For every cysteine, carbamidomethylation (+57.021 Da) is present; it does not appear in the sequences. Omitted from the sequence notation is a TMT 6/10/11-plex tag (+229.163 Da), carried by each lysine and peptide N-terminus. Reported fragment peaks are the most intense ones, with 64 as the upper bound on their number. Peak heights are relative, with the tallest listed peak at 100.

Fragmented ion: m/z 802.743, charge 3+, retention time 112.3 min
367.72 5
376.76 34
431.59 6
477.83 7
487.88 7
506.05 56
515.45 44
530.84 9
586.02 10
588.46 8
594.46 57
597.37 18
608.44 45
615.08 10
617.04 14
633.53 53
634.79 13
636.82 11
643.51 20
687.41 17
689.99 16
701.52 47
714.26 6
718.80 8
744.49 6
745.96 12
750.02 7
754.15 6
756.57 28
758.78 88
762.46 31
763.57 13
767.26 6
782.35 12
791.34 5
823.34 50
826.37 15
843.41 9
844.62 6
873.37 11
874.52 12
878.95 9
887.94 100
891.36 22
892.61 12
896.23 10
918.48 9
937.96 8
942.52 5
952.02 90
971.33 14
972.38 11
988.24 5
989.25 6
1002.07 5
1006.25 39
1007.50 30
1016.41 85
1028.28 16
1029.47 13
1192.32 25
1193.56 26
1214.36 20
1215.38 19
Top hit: HYLLSQGWWDEEQEK (confidence 99%)
Modified residues: only the fixed ones
Monoisotopic mass: 2405.2058 Da
Matched intensity: 38%
Backbone bonds with an ion: 10 of 14
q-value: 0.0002
Protein's organism: Homo sapiens
Order not shown by the fragments: H1-L3, Q13-E14
Marked peaks: b7-H2O^2 506.05; y3 633.53; b3 643.51; y8^2 689.99; y9^2 718.80; y4-H2O 744.49; b4 756.57; b10^2 758.78; y4 762.46; y4 M+1 763.57; y10^2 782.35; b11^2 823.34; b5 843.41; y5 891.36; b13-H2O^2 942.52; y6 1006.25; b14^2 1016.41

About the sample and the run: Taxon: Homo sapiens. Recorded for this sample: run type: fraction series; material: hiPSC-derived pancreatic endocrine cells and adult pancreatic islets (mixed in TMT pool); extract: basic pH reversed-phase peptide fraction. The proteins underwent trypsin digestion. Fragmentation by CID; spectra measured on Orbitrap Fusion. Fragments were measured at unit resolution, so match them within 0.5 m/z.